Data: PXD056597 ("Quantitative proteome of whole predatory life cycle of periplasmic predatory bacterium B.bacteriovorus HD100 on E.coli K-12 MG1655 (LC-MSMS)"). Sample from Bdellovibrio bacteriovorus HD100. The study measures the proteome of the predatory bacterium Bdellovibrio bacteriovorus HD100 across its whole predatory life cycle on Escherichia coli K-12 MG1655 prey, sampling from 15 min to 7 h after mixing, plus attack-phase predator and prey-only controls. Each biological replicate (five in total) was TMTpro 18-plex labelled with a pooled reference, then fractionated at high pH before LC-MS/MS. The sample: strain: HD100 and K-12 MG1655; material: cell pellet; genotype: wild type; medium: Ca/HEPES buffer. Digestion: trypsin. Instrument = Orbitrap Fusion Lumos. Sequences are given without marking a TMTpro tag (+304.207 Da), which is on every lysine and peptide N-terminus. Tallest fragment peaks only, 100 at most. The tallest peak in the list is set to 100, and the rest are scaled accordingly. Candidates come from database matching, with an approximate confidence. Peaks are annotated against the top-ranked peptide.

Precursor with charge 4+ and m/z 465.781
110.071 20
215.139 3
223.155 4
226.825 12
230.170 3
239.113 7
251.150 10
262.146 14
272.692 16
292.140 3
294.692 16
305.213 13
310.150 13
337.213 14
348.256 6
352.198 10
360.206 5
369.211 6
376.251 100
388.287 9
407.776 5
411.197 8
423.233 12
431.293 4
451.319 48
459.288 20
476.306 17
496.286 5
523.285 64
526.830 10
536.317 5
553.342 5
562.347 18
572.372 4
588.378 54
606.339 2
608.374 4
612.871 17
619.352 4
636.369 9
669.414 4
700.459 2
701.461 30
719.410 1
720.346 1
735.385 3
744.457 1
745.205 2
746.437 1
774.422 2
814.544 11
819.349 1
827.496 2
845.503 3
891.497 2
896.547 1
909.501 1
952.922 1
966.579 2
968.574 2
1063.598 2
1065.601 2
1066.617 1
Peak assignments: b1 376.251, b2 523.285, y2 588.378, y1 451.319, y3 701.461, b2-64 459.288, Imm-H 110.071, y7^2+ 562.347, y8^2+ 612.871, y5^2+ 476.306, y2^2+ 294.692, int(ATH) 310.150, whole tag 305.213, int(ATHL) 423.233, y4 814.544, int(HL) 251.150, int(THL) 352.198, y6^2+ 526.830, b3 636.369, int(TATH) 411.197, int(TH) 239.113, a1 348.256, y4^2+ 407.776, y7-18^2+ 553.342, int(HL-28) 223.155, y9^2+ 669.414, b3-64 572.372, a3 608.374, int(ATH-18) 292.140, int(IT) 215.139, b6-64 845.503, b6-18 891.497, b4-18 719.410, b6 909.501, b5-64 744.457
Sequence: AM[Oxidation]ITATHLLHK - very high
Formula: C71[13C]14H144N18[15N]4O21S
Explained intensity: 81%
Organism: Bdellovibrio bacteriovorus
Observed mass: 1859.095 Da